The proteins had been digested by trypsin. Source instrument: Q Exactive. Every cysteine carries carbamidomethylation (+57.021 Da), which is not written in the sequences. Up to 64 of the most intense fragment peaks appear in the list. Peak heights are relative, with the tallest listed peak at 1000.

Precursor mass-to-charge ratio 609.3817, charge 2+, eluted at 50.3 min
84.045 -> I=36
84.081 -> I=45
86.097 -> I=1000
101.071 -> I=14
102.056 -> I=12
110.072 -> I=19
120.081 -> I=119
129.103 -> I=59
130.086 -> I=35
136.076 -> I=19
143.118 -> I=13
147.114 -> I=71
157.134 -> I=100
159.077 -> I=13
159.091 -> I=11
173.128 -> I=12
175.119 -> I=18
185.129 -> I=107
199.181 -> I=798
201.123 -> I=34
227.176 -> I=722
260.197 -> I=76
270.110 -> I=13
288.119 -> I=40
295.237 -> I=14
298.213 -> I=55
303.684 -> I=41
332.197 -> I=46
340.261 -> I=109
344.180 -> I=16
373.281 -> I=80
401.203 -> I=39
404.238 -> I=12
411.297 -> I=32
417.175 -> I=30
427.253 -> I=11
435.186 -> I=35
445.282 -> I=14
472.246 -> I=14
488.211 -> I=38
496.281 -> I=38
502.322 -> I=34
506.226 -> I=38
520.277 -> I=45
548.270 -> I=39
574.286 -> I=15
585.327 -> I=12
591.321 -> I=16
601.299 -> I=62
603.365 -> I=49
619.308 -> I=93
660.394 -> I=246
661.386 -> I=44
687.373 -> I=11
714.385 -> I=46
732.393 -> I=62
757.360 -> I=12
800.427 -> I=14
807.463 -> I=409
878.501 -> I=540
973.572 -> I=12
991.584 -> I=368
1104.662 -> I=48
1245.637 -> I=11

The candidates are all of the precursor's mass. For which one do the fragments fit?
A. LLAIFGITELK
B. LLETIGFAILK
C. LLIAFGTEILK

Answer: C

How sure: 99%
Ions assigned: 84.045 -> E-H2O immonium, 84.081 -> K-NH3 immonium, 86.097 -> L/I immonium, 102.056 -> E immonium, 120.081 -> F immonium, 129.103 -> y1-H2O, 130.086 -> y1-NH3, 147.114 -> y1, 157.134 -> IA-CO internal, 159.077 -> GT internal, 185.129 -> IA internal, 199.181 -> a2, 227.176 -> b2, 260.197 -> y2, 270.110 -> GTE-H2O internal, 288.119 -> GTE internal, 298.213 -> LIA internal, 332.197 -> IAF internal, 340.261 -> b3, 344.180 -> TEI internal, 373.281 -> y3, 401.203 -> GTEI internal, 404.238 -> y7++, 411.297 -> b4, 435.186 -> FGTE internal, 445.282 -> LIAF internal, 502.322 -> y4, 603.365 -> y5, 660.394 -> y6, 807.463 -> y7, 878.501 -> y8, 973.572 -> y9-H2O, 991.584 -> y9, 1104.662 -> y10